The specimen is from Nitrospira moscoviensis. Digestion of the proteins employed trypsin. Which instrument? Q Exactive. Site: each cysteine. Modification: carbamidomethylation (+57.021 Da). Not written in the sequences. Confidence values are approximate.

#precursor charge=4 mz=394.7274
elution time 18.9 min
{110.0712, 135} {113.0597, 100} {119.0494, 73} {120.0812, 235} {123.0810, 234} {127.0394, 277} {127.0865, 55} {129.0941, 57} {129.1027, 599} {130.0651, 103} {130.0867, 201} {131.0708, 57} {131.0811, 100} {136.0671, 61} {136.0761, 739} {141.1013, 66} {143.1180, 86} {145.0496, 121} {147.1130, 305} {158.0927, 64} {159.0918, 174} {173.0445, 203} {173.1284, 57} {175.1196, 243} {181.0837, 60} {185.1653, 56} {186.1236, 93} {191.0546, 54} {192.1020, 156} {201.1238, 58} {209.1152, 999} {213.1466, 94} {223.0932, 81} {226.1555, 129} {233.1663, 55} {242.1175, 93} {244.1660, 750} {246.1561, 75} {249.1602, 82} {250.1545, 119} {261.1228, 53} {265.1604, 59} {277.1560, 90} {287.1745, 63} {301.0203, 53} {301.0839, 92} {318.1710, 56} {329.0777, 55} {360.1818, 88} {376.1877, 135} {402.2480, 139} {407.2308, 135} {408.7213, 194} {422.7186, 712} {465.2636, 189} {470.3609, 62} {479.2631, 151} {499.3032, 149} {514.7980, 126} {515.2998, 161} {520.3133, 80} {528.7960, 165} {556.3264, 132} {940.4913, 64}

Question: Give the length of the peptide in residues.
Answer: 13 residues.

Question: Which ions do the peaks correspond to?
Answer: 147.1130 y(1) | 244.1660 y(2) | 407.2308 y(3) | 520.3133 y(4) | 422.7186 b(7)(2+) | 479.2631 b(8)(2+) | 528.7960 b(9)(2+) | 129.1027 y(1)-H2O | 130.0867 y(1)-NH3 | 226.1555 y(2)-H2O | 940.4913 b(8)-NH3 | 136.0761 immonium Y

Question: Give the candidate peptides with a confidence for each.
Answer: SSN(+0.98)RRIEIVLYPK
Posterior probability: 90%

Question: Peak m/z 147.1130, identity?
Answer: The signal at m/z 147.1130 is annotated y(1): the last residue (K), charge 1+.